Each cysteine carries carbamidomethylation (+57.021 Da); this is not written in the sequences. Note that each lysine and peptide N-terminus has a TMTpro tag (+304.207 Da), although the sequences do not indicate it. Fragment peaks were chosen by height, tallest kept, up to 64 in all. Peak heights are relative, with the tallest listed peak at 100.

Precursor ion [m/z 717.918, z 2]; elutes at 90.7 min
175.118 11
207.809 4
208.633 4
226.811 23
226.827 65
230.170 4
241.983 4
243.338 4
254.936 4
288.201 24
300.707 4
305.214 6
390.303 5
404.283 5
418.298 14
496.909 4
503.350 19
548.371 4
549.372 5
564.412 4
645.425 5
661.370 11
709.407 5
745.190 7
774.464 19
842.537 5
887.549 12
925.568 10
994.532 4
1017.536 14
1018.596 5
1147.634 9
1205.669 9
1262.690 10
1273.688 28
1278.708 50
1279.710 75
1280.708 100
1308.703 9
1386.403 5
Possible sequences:
1. LLNELMELR	0.99
PTMs: only the fixed ones
Chemical formula: C57[13C]7H112N14[15N]2O18S
Matched intensity: 23%
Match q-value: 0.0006
Species: Bdellovibrio bacteriovorus
Annotated peaks:
175.118 y1
288.201 y2
305.214 intact tag
390.303 a1
418.298 b1
645.425 b3
661.370 y5
709.407 prec-NH3++
774.464 b4
887.549 b5
1017.536 y8
1018.596 b6
1147.634 b7

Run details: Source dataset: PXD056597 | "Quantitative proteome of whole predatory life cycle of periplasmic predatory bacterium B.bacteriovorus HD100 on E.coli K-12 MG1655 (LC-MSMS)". Source species: Bdellovibrio bacteriovorus HD100. Proteolysis: trypsin. MS instrument: Orbitrap Fusion Lumos.